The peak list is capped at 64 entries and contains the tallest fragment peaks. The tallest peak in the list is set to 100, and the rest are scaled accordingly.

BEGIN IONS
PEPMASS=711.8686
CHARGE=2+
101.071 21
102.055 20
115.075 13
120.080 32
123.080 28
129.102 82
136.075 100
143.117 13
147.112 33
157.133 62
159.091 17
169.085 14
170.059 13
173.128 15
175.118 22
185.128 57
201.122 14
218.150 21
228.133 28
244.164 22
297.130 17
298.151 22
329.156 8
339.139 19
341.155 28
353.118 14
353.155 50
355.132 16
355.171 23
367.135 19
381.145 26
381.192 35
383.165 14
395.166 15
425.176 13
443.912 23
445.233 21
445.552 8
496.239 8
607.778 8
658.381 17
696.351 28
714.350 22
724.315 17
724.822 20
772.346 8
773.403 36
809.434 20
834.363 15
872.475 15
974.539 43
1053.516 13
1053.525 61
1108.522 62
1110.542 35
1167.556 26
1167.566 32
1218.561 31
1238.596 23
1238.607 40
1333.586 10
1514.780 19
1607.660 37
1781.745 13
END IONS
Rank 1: ALAGGPM[Oxidation]ISIYDAK (0.99)
Modifications: oxidation on M7
Precursor mass error: +0.1 ppm
Backbone bonds with an ion: 9 of 13
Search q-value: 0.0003
From protein: Protein N-terminal asparagine amidohydrolase (Ntan1, Q64311)
Protein's organism: Mus musculus
Observed mass: 1421.723 Da
Residues the ladder does not order: A1-L2, P6-M7, S9-I10, Y11-D12
Peak labels:
  147.112 y1 +K
  218.150 y2 +A
  496.239 y4 +YD
  696.351 y6 +SI
  809.434 y7 +I
  1053.525 y9 +PM[Oxidation]
  1110.542 y10 +G
  1167.566 y11 +G
  1238.607 y12 +A
  185.128 b2 +AL
  129.102 y1-18
  201.122 y2-17
  157.133 a2
  136.075 Y immonium

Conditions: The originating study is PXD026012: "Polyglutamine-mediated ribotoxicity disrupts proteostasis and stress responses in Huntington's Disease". Species listed for the study: Homo sapiens and Mus musculus. Sample details: method: HCD, Orbitrap MS/MS peak list (MaxQuant). The digesting enzyme was trypsin. Where isotope peaks gave a fragment's charge, it was converted to its singly charged m/z.